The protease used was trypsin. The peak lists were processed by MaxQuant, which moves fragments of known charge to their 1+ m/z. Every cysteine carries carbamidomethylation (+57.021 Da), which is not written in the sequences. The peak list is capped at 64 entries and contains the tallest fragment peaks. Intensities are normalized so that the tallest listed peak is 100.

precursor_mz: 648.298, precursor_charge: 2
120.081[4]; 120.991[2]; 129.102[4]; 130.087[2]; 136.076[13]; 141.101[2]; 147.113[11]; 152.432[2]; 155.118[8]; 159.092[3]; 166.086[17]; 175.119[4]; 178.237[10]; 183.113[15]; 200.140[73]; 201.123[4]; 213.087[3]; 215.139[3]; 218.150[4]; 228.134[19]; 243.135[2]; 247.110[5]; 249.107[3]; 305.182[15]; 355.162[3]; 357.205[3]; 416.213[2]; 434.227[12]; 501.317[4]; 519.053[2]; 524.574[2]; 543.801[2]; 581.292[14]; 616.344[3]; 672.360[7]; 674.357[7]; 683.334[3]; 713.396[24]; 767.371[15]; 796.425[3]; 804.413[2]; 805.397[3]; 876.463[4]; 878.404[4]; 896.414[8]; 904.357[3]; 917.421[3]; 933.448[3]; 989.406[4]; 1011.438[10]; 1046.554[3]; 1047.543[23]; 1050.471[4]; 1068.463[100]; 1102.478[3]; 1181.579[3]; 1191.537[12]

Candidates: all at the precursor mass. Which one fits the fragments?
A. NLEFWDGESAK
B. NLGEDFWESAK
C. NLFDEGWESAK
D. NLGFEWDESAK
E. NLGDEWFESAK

Final answer: E, NLGDEWFESAK.

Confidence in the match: almost certain, 99%
Fragment ions:
147.113 y1+
218.150 y2+
305.182 y3+
434.227 y4+
581.292 y5+
767.371 y6+
896.414 y7+
1011.438 y8+
1068.463 y9+
228.134 b2+
129.102 y1-H2O+
130.087 y1-NH3+
201.123 y2-NH3+
416.213 y4-H2O+
878.404 y7-H2O+
200.140 a2+
120.081 immonium F
159.092 immonium W